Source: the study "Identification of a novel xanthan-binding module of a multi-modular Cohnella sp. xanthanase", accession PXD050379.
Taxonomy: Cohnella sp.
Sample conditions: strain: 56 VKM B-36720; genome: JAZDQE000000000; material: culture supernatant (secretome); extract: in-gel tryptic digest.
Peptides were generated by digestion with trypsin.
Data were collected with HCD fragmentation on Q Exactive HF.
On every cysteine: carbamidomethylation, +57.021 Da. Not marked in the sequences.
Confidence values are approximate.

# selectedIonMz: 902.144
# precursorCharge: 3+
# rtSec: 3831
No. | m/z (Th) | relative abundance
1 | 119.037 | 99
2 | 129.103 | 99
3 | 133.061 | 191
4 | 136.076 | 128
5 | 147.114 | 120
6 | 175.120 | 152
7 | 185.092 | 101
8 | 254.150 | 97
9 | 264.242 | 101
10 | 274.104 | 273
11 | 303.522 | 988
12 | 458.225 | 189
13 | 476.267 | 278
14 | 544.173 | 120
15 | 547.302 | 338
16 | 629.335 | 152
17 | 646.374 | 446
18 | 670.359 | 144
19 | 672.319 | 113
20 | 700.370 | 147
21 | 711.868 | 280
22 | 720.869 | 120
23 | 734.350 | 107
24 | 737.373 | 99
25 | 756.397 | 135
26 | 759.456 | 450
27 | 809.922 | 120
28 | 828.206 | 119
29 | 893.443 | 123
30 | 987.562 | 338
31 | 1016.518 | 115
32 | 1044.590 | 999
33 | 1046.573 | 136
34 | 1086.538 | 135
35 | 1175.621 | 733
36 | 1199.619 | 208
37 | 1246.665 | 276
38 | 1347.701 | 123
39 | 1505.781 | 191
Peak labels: 1044.590: y10, 1175.621: y11, 759.456: y7, 646.374: y6, 547.302: y5, 987.562: y9, 476.267: y4, 1246.665: y12, 274.104: b3, 1199.619: b12, 1505.781: y15, 458.225: b5, 175.120: y1, 629.335: y6-NH3, 670.359: b14-H2O++, 756.397: b16-H2O++, 1086.538: b11, 1347.701: y13, 809.922: y16++, 720.869: b15-H2O++, 672.319: b7
Putative IDs:
- TGDIAVDKSQAIGTTAMGDLIVAAMVR (99%)
Mods: none; Formula: C114H198N32O39S2; Calculated mass: 2703.3935 Da; Explained intensity: 65%; Cleavages seen: 15 of 26; Measured neutral mass: 2703.410 Da